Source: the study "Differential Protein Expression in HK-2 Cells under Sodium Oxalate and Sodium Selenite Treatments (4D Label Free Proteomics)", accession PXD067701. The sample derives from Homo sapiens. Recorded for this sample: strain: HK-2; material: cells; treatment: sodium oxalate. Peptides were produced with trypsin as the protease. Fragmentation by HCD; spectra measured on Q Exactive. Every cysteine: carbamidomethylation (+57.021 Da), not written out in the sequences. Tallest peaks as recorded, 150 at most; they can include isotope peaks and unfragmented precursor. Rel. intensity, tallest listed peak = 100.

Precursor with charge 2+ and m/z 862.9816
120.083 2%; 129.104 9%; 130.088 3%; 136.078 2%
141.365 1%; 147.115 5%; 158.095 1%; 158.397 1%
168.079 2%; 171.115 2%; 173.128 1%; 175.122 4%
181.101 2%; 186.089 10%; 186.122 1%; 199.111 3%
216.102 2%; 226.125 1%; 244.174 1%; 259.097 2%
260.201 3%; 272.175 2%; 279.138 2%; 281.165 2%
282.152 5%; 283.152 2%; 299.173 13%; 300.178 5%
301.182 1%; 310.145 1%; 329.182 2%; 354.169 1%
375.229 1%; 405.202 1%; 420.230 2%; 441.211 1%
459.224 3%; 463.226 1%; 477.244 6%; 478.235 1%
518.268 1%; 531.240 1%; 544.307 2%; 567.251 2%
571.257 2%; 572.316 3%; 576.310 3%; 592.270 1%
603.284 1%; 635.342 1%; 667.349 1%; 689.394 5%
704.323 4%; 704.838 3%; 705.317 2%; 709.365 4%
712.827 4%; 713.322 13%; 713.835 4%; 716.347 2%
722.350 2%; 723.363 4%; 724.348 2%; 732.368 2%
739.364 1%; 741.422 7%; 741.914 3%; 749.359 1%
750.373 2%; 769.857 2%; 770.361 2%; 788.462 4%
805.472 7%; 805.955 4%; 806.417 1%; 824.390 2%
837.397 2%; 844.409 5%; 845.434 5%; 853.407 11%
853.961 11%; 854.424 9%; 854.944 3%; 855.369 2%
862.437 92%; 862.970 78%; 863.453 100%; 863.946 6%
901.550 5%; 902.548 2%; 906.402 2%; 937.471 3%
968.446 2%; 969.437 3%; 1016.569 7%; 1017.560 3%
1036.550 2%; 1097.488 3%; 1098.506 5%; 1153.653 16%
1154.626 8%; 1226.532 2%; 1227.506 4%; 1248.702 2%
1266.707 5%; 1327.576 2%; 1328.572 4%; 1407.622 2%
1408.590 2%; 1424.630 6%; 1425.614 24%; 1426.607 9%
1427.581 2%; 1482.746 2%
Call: DKSQIHDIVLVGGSTR [98%]
Chemical formula: C73H125N23O25
Monoisotopic mass: 1723.9217 Da
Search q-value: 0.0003
Protein match: Heat shock cognate 71 kDa protein (HSPA8, P11142)
Protein's organism: Homo sapiens
Neutral mass: 1723.949 Da
Termini: one end was not made by the enzyme
Order not shown by the fragments: S3-Q4, G12-T15
Fragment matches: precursor 2+ 862.970, y11 1153.653, precursor-H2O 2+ 853.961, y10 1016.569, y14 2+ 741.422, y15 2+ 805.472, y5 477.244, y9 901.550, y12 1266.707, y7 689.394, y8 788.462, b6 709.365, y1 175.122, b4 459.224, b5 572.316, b8 937.471, y6 576.310, b9 1036.550, b7 824.390, b11 1248.702, y9 M+1 902.548, a5 544.307, internal SQI 329.182, y1-NH3 158.095, b4-H2O 441.211